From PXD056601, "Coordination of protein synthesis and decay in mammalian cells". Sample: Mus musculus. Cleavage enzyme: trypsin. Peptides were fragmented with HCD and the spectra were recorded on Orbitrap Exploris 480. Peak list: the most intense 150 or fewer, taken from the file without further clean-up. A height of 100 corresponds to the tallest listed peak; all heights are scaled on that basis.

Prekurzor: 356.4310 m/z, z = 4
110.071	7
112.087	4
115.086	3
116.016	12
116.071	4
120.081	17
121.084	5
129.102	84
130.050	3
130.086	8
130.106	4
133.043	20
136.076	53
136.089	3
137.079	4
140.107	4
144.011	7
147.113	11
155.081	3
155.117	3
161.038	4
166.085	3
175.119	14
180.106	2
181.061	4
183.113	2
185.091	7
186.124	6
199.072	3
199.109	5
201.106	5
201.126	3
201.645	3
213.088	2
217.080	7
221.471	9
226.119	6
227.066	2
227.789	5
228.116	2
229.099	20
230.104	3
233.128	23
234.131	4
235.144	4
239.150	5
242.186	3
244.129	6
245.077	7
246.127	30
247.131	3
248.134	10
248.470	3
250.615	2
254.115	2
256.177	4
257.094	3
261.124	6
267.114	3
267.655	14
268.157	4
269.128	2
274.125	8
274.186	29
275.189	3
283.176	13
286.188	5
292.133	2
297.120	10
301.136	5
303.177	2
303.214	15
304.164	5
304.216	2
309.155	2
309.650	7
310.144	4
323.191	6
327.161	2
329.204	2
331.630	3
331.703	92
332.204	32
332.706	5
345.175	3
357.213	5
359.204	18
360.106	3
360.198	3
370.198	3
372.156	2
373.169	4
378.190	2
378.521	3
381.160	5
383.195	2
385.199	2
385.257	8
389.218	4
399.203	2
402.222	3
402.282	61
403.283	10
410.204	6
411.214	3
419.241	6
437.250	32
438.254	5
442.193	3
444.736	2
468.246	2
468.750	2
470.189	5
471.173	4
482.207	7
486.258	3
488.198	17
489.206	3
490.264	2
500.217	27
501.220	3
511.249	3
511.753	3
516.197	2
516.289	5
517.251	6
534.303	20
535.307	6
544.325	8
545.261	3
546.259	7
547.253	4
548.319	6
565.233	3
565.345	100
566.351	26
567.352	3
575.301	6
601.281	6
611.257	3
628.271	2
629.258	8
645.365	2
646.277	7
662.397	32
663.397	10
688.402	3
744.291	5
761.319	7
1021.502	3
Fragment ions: 147.113 y1, 303.214 y2, 402.282 y3, 201.645 y3++, 565.345 y4, 283.176 y4++, 662.397 y5, 331.703 y5++, 221.471 y5+++, 389.218 y6++, 1021.502 y8, 511.249 y8++, 575.301 y9++, 274.125 b2, 402.222 b3, 517.251 b4, 646.277 b5, 761.319 b6, 381.160 b6++, 129.102 y1-H2O, 130.086 y1-NH3, 286.188 y2-NH3, 385.257 y3-NH3, 548.319 y4-NH3, 645.365 y5-NH3, 323.191 y5-NH3++, 444.736 y7-H2O++, 500.217 b4-NH3, 250.615 b4-NH3++, 628.271 b5-H2O, 629.258 b5-NH3, 744.291 b6-NH3, 372.156 b6-H2O++, 133.043 a1, 246.127 a2, 185.091 int DP-CO, 213.088 int DP, 217.080 int DE-CO, 227.066 int DE-H2O, 233.128 int PY-CO, 242.186 int LK, 244.129 int KD, 245.077 int DE, 256.177 int VR, 261.124 int PY, 357.213 int LKD, 360.106 int DED, 373.169 int KDE, 419.241 int YVR, 486.258 int LKDE, 488.198 int KDED, 112.087 immonium R-NH3, 136.076 immonium Y, 130.106 y1-H2O 13C, 137.079 immonium Y 13C, 234.131 int PY-CO 13C, 247.131 a2 13C, 304.216 y2 13C, 332.204 y5++ 13C, 332.706 y5++ 13C2, 403.283 y3 13C, 489.206 int KDED 13C, 501.220 b4-NH3 13C, 566.351 y4 13C, 567.352 y4 13C2, 663.397 y5 13C
Putative IDs:
1. C[+57.0215]LKDEDPYVRK 99%
Chemical formula: C61H99N17O20S
Calculated monoisotopic mass: 1421.6973 Da
Precursor mass error: -1.7 ppm
Matched intensity: 65%
Bond coverage: 9 of 10
Observed mass: 1421.695 Da
Order not fixed by the main ion series: C1-L2